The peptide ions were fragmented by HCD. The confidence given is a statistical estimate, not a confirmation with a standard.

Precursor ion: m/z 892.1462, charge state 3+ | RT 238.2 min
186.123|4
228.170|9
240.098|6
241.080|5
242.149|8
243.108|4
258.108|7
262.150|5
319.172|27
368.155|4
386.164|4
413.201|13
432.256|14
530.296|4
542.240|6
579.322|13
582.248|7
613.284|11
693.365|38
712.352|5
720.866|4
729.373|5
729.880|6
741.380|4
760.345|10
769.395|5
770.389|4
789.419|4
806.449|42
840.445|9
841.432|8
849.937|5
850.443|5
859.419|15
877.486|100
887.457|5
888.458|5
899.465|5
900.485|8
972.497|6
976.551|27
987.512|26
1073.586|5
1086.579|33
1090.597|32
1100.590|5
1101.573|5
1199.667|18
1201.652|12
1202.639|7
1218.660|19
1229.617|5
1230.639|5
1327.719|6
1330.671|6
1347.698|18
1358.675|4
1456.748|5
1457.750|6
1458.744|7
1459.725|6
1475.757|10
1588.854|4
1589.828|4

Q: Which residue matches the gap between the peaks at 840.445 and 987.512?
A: The residue matching the gap of 147.067 is phenylalanine (F), residue mass 147.068.

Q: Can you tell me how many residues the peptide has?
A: Residues: 24.

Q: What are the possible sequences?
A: VKPSLDEAFVIQEQNVALNFIGSR
How sure: 99%

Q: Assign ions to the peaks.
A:
| m/z | ion |
|---|---|
| 877.486 | y8 |
| 806.449 | y7 |
| 693.365 | y6 |
| 1086.579 | b10 |
| 1090.597 | y10 |
| 319.172 | y3 |
| 976.551 | y9 |
| 987.512 | b9 |
| 1218.660 | y11 |
| 1199.667 | b11 |
| 1347.698 | y12 |
| 432.256 | y4 |
| 413.201 | PSLD internal |
| 579.322 | y5 |
| 613.284 | PSLDEA internal |
| 1475.757 | y13 |
| 228.170 | b2 |
| 840.445 | b8 |
| 242.149 | IQ internal |
| 1458.744 | y13-H2O 13C |
| 258.108 | QE internal |
| 240.098 | QE-H2O internal |
| 1457.750 | y13-H2O |
| 1327.719 | b12 |
| 729.880 | y13-H2O^2 13C |
| 1330.671 | y12-NH3 |
| 850.443 | b15^2 13C |
| 262.150 | y2 |
| 849.937 | b15^2 |
| 899.465 | b16^2 |
| 729.373 | y13-H2O^2 |
| 386.164 | QEQ internal |
| 789.419 | y7-NH3 |
| 243.108 | QN internal |
| 368.155 | QEQ-H2O internal |

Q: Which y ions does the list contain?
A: y2, y3, y4, y5, y6, y7, y8, y9, y10, y11, y12 and y13.

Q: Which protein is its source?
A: DNA-directed RNA polymerase II subunit RPB2 (POLR2B, P30876), residues 301 to 324.